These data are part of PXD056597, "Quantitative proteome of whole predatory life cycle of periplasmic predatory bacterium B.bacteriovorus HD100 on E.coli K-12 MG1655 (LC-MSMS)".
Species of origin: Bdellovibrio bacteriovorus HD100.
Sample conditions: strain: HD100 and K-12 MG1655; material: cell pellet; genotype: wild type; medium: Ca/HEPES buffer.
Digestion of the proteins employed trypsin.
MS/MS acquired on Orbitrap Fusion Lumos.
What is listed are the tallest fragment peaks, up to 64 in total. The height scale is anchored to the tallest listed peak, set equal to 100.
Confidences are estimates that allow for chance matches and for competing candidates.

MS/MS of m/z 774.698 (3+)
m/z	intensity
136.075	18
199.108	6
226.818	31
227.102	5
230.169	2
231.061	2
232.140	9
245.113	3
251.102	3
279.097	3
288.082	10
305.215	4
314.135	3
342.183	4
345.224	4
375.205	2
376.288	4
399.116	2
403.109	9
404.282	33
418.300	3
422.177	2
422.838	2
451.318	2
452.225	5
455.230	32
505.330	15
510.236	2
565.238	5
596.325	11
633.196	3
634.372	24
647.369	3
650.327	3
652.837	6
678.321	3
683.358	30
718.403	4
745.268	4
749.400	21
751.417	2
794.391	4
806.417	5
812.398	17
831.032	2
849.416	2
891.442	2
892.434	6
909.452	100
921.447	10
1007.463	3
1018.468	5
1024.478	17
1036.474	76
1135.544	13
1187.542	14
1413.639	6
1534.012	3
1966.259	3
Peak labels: 232.14 (y2 +GR), 345.22 (y3 +I), 596.33 (y6 +GGH), 683.36 (y7 +S), 342.18 (y7(2+)), 812.40 (y8 +E), 909.45 (y9 +P), 455.23 (y9(2+)), 1024.48 (y10 +D), 1187.54 (y11 +Y), 404.28 (b1 +[+304.2071]-V), 505.33 (b2 +T), 634.37 (b3 +E), 749.40 (b4 +D), 806.42 (b5 +G), 921.45 (b6 +D), 1036.47 (b7 +D), 1135.54 (b8 +V), 1413.64 (b10 +YD), 794.39 (y8-H2O), 891.44 (y9-H2O), 892.43 (y9-NH3), 1018.47 (b7-H2O), 376.29 (a1), 199.11 (internal-PE-CO), 227.10 (internal-PE), 231.06 (internal-DD), 251.10 (internal-YD-CO), 279.10 (internal-YD), 288.08 (internal-DGD), 314.14 (internal-PES), 403.11 (internal-DGDD), 565.24 (internal-PESGGH), 136.08 (imm Y), 305.22 (whole tag)
Suggested sequence: [+304.2071]-VTEDGDDVYDPESGGHIGR
ID confidence: 99%
Modifications: a TMTpro tag on the N-terminus | Elemental formula: C91[13C]7H149N25[15N]2O38 | Calculated mass: 2321.0732 Da | Intensity explained: 84% | Bonds covered: 15 of 18 | Protein: Flagellar assembly protein T C-terminal domain-containing protein (Bd2076, Q6MLD6) | Residues: 252-270 | Taxon: Bdellovibrio bacteriovorus | Measured neutral mass: 2321.072 Da | Order not shown by the fragments: G14-H16, G18-R19